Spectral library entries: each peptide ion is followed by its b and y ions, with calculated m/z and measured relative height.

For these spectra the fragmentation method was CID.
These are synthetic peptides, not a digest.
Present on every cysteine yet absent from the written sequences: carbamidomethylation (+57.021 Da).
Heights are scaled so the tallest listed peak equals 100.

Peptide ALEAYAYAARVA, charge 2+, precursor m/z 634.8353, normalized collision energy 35
1. [189.123, 1] = y2
2. [345.224, 6] = y3
3. [385.208, 2] = b4
4. [416.262, 6] = y4
5. [487.299, 6] = y5
6. [540.777, 100] = b10^2+
7. [542.775, 2] = y10^2+
8. [548.271, 5] = b5
9. [590.311, 61] = b11^2+
10. [599.317, 1] = y11^2+
11. [619.309, 5] = b6
12. [650.362, 7] = y6
13. [721.399, 6] = y7
14. [782.372, 4] = b7
15. [853.409, 5] = b8
16. [884.462, 3] = y8
17. [924.446, 7] = b9
18. [955.500, 1] = y9
19. [1080.547, 21] = b10

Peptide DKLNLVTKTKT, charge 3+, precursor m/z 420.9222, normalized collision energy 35
1. [244.129, 8] = b2
2. [248.160, 3] = y2
3. [289.679, 14] = y5^2+
4. [292.674, 3] = b5^2+
5. [339.213, 12] = y6^2+
6. [342.208, 6] = b6^2+
7. [349.208, 11] = y3
8. [357.213, 6] = b3
9. [392.732, 5] = b7^2+
10. [395.755, 5] = y7^2+
11. [452.777, 23] = y8^2+
12. [471.256, 11] = b4
13. [477.303, 12] = y4
14. [507.303, 3] = b9^2+
15. [509.319, 85] = y9^2+
16. [571.351, 41] = b10^2+
17. [573.366, 3] = y10^2+
18. [578.351, 100] = y5
19. [584.340, 70] = b5
20. [677.419, 12] = y6
21. [683.409, 8] = b6
22. [784.456, 2] = b7
23. [790.503, 3] = y7
24. [912.551, 2] = b8

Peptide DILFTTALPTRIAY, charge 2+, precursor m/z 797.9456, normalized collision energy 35
1. [253.118, 3] = y2
2. [342.202, 3] = b3
3. [366.202, 1] = y3
4. [489.271, 3] = b4
5. [522.303, 3] = y4
6. [590.318, 3] = b5
7. [615.348, 16] = b11^2+
8. [623.351, 1] = y5
9. [627.348, 2] = y11^2+
10. [671.890, 24] = b12^2+
11. [683.890, 4] = y12^2+
12. [691.366, 3] = b6
13. [707.409, 95] = b13^2+
14. [720.404, 100] = y6
15. [762.403, 15] = b7
16. [833.488, 27] = y7
17. [875.487, 48] = b8
18. [904.525, 10] = y8
19. [1005.573, 7] = y9
20. [1073.588, 2] = b10
21. [1106.620, 9] = y10
22. [1229.689, 9] = b11
23. [1253.689, 3] = y11
24. [1342.773, 14] = b12
25. [1413.810, 3] = b13

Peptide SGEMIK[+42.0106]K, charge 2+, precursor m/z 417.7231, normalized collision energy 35
1. [145.061, 19] = b2
2. [147.113, 20] = y1
3. [274.103, 48] = b3
4. [281.175, 1] = y4^2+
5. [317.218, 71] = y2
6. [345.696, 29] = y5^2+
7. [374.207, 20] = y6^2+
8. [405.144, 55] = b4
9. [430.302, 69] = y3
10. [518.228, 33] = b5
11. [561.343, 100] = y4
12. [688.333, 30] = b6
13. [690.385, 25] = y5
14. [747.407, 6] = y6

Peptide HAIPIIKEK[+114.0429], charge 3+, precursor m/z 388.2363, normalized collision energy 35
1. [209.103, 15] = b2
2. [210.124, 21] = b4^2+
3. [259.650, 7] = y3^2+
4. [261.156, 15] = y1
5. [266.666, 17] = b5^2+
6. [316.192, 48] = y4^2+
7. [322.187, 54] = b3
8. [323.208, 24] = b6^2+
9. [419.240, 100] = b4
10. [421.261, 13] = y6^2+
11. [451.777, 32] = b8^2+
12. [477.803, 3] = y7^2+
13. [513.321, 2] = y8^2+
14. [518.293, 65] = y3
15. [532.324, 95] = b5
16. [631.377, 93] = y4
17. [645.408, 14] = b6
18. [744.461, 1] = y5
19. [773.503, 1] = b7
20. [841.514, 2] = y6

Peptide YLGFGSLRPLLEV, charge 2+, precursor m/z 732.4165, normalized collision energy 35
1. [247.129, 3] = y2
2. [277.155, 5] = b2
3. [334.176, 4] = b3
4. [360.213, 2] = y3
5. [481.245, 4] = b4
6. [538.266, 3] = b5
7. [552.814, 3] = b10^2+
8. [565.832, 1] = y10^2+
9. [570.350, 34] = y5
10. [594.343, 7] = y11^2+
11. [609.356, 14] = b11^2+
12. [625.298, 2] = b6
13. [650.885, 5] = y12^2+
14. [673.877, 100] = b12^2+
15. [726.451, 5] = y6
16. [839.535, 8] = y7
17. [894.483, 51] = b8
18. [926.567, 8] = y8
19. [983.588, 26] = y9
20. [1104.620, 9] = b10
21. [1130.657, 5] = y10
22. [1187.678, 26] = y11
23. [1217.704, 22] = b11
24. [1346.747, 1] = b12